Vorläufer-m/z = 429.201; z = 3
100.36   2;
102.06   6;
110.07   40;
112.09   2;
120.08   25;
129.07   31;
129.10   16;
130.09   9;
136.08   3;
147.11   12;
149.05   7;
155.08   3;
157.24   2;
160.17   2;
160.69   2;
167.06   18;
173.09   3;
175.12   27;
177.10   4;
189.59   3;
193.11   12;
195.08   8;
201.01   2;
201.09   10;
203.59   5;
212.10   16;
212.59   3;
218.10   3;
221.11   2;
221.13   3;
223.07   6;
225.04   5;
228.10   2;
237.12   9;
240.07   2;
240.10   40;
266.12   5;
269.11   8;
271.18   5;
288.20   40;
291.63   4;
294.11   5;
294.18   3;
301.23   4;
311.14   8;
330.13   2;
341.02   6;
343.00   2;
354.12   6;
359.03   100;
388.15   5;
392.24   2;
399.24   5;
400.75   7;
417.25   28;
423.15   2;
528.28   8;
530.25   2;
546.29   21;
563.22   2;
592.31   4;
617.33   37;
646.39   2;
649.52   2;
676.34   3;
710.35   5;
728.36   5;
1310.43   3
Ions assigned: imm(H) at 110.07 | imm(F) at 120.08 | y(1)-H2O at 129.10 | y(1) at 147.11 | y(1)-NH3 at 130.09 | b(2) at 269.11 | b(3)++ at 203.59 | b(3)-H2O at 388.15 | y(6) at 676.34 | y(2) at 294.18
Top hit: HMHGFGSHTFK
Chance of being right: 95%
Chemical formula: C58H80N18O14S
Share of listed intensity explained: 18%
Observed mass: 1284.581 Da

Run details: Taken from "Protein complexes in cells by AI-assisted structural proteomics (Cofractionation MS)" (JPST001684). The sample was taken from Bacillus subtilis subsp. subtilis str. 168. Conditions of this sample: strain: 168. enzyme=trypsin. For these measurements the instrument was Q Exactive.